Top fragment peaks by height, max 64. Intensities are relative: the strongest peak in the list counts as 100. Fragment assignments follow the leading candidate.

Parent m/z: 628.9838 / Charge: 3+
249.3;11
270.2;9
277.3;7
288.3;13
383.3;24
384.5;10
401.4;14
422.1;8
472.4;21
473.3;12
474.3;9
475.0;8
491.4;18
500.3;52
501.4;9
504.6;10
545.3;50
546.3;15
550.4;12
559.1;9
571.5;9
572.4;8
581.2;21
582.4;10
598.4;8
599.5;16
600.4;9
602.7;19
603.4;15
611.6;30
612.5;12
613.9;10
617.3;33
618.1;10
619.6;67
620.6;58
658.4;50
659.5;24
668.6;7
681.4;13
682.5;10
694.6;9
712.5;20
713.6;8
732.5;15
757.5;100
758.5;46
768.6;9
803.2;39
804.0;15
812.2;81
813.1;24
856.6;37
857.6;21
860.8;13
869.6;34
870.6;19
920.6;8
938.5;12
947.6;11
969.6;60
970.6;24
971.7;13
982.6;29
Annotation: 491.4 y4, 619.6 y5, 732.5 y6, 947.6 y8, 602.7 y11 2+, 668.6 y12 2+, 768.6 y14 2+, 812.2 y15 2+, 681.4 b6, 938.5 b9, 920.6 b9-H2O, 550.4 b5 or y10-H2O 2+
First choice: VYSSLMSGLSQLQQDTK
How sure: 0.99
Next best: -
PTMs: none; Formula: C80H133N21O29S; Calculated monoisotopic mass: 1883.9299 Da; Error: -0.2 ppm; Explained intensity: 19%; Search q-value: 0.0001; Measured neutral mass: 1883.930 Da; Residues the ladder does not order: V1-Y2, S4-L5, S7-L9, S10-Q11, Q14-K17

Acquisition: The study covers Bathymodiolus thermophilus and Bathymodiolus azoricus. Recorded for this sample: material: gill tissue. Proteolysis: trypsin. The fragment scans are low resolution (about ±0.5 m/z).